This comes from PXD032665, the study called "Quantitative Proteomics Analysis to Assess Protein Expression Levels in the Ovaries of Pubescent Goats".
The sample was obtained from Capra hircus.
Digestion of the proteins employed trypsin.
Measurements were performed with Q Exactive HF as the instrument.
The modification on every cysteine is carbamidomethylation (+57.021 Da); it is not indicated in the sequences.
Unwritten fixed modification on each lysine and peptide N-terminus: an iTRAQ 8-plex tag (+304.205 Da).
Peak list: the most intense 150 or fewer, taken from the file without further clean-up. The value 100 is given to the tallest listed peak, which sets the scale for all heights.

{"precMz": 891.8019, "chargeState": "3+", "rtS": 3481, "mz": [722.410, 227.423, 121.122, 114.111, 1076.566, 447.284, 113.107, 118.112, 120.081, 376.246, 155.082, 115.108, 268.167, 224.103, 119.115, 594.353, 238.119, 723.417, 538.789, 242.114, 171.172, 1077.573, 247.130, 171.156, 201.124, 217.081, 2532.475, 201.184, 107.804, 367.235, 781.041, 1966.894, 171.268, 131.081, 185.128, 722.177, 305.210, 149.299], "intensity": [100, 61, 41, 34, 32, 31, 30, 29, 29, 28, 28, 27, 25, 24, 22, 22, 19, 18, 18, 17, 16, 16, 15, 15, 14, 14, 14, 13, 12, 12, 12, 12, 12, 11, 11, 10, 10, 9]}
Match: AAFQPEAGPSALALSPGLVESEDL (prob. 90%)
PTMs: only the fixed ones
Chemical formula: C112[13C]7H189N28[15N]O40
Matched intensity: 59%
Protein match: Palladin (PALLD, A0A452G6Q2)
Residues: 1322-1345
Measured neutral mass: 2672.384 Da
Interpreted peaks:
247.130 y2
376.246 b1
447.284 b2
594.353 b3
722.410 b4
1076.566 b8
224.103 GPS-18 internal
242.114 GPS internal
367.235 PGLV internal
305.210 cleaved tag
113.107 reporter ion
114.111 reporter ion
115.108 reporter ion
118.112 reporter ion
119.115 reporter ion
121.122 reporter ion
723.417 b4 M+1
1077.573 b8 M+1